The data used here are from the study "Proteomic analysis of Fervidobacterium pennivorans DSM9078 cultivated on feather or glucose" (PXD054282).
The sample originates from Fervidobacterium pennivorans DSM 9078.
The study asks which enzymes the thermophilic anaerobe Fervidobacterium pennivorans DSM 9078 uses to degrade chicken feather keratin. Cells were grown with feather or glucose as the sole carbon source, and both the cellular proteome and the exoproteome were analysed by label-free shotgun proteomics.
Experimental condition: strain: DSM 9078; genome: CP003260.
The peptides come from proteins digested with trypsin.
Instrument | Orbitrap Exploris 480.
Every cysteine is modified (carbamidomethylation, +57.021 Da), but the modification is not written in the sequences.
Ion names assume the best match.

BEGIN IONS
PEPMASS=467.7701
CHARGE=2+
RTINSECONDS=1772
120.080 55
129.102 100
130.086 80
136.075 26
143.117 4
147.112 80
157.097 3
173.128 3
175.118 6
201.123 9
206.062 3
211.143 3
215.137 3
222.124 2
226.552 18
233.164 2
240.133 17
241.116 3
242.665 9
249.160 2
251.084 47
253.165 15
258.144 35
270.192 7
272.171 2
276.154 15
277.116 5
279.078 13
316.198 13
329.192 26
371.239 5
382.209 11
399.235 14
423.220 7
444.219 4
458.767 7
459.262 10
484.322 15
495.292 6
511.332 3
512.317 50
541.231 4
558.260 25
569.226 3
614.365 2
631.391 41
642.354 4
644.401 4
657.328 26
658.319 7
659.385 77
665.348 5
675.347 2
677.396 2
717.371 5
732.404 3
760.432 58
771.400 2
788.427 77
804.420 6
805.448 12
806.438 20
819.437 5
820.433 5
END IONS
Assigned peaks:
129.10  y1-H2O
130.09  y1-NH3
147.11  y1
788.43  b6
659.39  b5
760.43  a6
120.08  imm. F
512.32  b4
631.39  a5
258.14  y2-H2O
253.17  b2-NH3
276.15  y2
484.32  a4
399.24  b3
382.21  b3-NH3
270.19  b2
458.77  precursor-H2O^2
423.22  y3
495.29  b4-NH3
804.42  y6-NH3
277.12  internal FE
371.24  a3
665.35  y5
642.35  b5-NH3
771.40  b6-NH3
Possible sequences:
1) IRELFEK 95%
Mods: none
Monoisotopic mass: 933.5284 Da
Error: -2.9 ppm
Intensity explained: 69%
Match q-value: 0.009
Source protein: Theronine dehydrogenase-like Zn-dependent dehydrogenase (Ferpe_0540, H9UAY5)
Location: 336-342
Order not shown by the fragments: I1-R2